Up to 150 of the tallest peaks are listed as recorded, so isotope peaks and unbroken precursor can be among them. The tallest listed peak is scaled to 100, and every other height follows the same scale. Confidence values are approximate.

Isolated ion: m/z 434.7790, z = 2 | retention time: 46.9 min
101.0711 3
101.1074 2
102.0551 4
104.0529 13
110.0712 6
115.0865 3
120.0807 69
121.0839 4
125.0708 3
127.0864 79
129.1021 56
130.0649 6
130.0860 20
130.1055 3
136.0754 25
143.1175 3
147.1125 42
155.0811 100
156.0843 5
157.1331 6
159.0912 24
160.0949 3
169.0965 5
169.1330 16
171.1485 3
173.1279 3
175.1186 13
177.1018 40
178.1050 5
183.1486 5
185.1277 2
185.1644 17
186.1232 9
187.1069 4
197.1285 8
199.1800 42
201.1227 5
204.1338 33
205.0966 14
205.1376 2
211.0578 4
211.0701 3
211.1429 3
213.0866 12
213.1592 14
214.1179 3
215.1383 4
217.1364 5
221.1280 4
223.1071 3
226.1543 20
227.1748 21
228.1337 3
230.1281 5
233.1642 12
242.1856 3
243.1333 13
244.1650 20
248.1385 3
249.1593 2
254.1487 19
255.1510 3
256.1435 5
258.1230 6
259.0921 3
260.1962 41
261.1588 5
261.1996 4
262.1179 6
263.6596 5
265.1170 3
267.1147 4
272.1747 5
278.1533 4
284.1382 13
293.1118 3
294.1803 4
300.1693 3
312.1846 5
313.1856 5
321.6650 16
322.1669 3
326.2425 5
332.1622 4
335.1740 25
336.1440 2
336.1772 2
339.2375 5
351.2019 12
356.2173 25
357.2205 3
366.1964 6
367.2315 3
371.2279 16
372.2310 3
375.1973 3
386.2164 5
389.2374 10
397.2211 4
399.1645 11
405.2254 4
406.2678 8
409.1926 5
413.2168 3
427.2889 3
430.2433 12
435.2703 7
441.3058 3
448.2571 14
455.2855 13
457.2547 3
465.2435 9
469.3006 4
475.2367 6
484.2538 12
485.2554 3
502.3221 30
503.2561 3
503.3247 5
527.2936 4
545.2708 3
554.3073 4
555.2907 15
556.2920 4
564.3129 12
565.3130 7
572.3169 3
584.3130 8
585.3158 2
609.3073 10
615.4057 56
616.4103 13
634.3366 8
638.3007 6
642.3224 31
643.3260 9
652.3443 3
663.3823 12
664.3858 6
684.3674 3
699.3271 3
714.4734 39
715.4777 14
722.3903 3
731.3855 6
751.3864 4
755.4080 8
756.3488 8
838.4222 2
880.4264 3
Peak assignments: 147.1125 is y1 +K, 260.1962 is y2 +I, 389.2374 is y3 +E, 502.3221 is y4 +L, 615.4057 is y5 +L, 714.4734 is y6 +V, 406.2678 is y7^2 +P, 155.0811 is b2 +GP, 254.1487 is b3 +V, 367.2315 is b4 +L, 129.1021 is y1-H2O, 130.0860 is y1-NH3, 242.1856 is y2-H2O, 371.2279 is y3-H2O, 127.0864 is a2, 226.1543 is a3, 339.2375 is a4, 326.2425 is internal VLL, 356.2173 is internal LLE, 455.2855 is internal VLLE, 469.3006 is internal LLEI, 101.1074 is immonium K, 102.0551 is immonium E, 130.1055 is y1-H2O M+1, 156.0843 is b2 M+1, 255.1510 is b3 M+1, 261.1996 is y2 M+1, 357.2205 is internal LLE M+1, 372.2310 is y3-H2O M+1, 503.3247 is y4 M+1, 616.4103 is y5 M+1, 715.4777 is y6 M+1
Suggested sequence: GPVLLEIK
Match probability: 99%
Theoretical neutral mass: 867.5430 Da | Mass error: +0.6 ppm | Matched intensity: 40% | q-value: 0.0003 | Stretches of unproven order: none

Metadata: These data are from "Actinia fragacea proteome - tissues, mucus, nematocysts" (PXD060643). Organism(s): Actinia fragacea. Conditions of this sample: material: nematocysts; extract: SDT buffer protein extract, trypsin digest. The protein sample was treated with trypsin for digestion. Which instrument? Q Exactive HF.